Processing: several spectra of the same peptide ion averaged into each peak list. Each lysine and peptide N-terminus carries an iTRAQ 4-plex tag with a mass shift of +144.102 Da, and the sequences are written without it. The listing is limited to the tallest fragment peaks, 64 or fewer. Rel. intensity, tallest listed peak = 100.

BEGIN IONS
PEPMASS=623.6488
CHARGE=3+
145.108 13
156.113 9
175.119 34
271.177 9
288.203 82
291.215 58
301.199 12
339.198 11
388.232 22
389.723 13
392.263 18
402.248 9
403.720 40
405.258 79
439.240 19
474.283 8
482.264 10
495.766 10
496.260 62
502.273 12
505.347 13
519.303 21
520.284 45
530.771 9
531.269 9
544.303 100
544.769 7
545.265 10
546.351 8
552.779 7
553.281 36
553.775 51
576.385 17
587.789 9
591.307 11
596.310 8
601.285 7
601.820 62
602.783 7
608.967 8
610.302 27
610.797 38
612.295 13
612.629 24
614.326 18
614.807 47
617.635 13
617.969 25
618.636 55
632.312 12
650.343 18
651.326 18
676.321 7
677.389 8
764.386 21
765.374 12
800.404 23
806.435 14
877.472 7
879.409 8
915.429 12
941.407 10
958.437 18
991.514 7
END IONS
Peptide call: EKMEANNNMNNK 99%
PTMs: only the fixed ones; Theoretical neutral mass: 1867.9246 Da; Intensity explained: 39%; Backbone bonds with an ion: 10 of 11
Fragment ions:
tag ion	145.108
y1	291.215
b3^2	339.198
y2-17	388.232
b4^2	403.720
y2	405.258
b5^2	439.240
b6^2	496.260
y3-17	502.273
y3	519.303
b7-17^2	544.769
b2	546.351
b7^2	553.281
b8^2	610.302
b8^2 M+1	610.797
prec-17^3	617.969
y4	650.343
b3	677.389
y5	764.386
b4	806.435
b5	877.472
b6	991.514

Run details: The sample is from Plasmodium falciparum. The data were collected using HCD fragmentation.